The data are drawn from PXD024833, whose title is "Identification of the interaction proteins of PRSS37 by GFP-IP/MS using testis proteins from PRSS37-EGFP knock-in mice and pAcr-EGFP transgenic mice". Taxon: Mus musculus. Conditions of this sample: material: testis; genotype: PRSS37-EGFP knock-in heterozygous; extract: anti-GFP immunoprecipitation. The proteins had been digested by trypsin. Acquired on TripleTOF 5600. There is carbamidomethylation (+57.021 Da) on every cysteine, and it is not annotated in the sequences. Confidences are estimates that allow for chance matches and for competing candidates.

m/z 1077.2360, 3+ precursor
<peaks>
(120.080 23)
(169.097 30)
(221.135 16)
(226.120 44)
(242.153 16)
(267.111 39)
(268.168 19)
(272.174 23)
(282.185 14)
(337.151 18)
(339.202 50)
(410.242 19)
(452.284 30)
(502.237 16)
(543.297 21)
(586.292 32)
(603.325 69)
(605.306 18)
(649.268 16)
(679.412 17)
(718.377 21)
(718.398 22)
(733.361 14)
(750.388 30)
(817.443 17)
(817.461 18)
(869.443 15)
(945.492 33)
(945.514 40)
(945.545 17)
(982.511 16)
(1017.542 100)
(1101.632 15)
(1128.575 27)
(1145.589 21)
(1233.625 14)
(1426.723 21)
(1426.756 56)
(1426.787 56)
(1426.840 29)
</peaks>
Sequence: HEPLQLVQPQFEM[+15.9949]PLPALQPAVFPPSFR (very likely)
Molecular formula: C152H229N37O39S
Theoretical neutral mass: 3228.6794 Da
Mass error: +2.1 ppm
Cleavages seen: 10 of 27
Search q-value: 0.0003
From protein: Intraflagellar transport protein 52 homolog (Ift52, Q62559)
Position in protein: 318-345
Organism: Mus musculus
Residues the ladder does not order: H1-E2, P3-Q5, P9-L15, P16-L18, P20-V22, P24-R28
Peak labels:
603.33: y5
750.39: y6
1017.54: y9
1145.59: y10
1426.79: y13
267.11: b2
605.31: b5
718.40: b6
817.46: b7
945.51: b8
586.29: y5-NH3
733.36: y6-NH3
1128.58: y10-NH3
169.10: PA internal
226.12: QP internal
268.17: PAV internal
339.20: PLQ internal
410.24: PALQ internal
649.27: PQFEM[+15.9949] internal
679.41: PLQLVQ internal
120.08: imm. F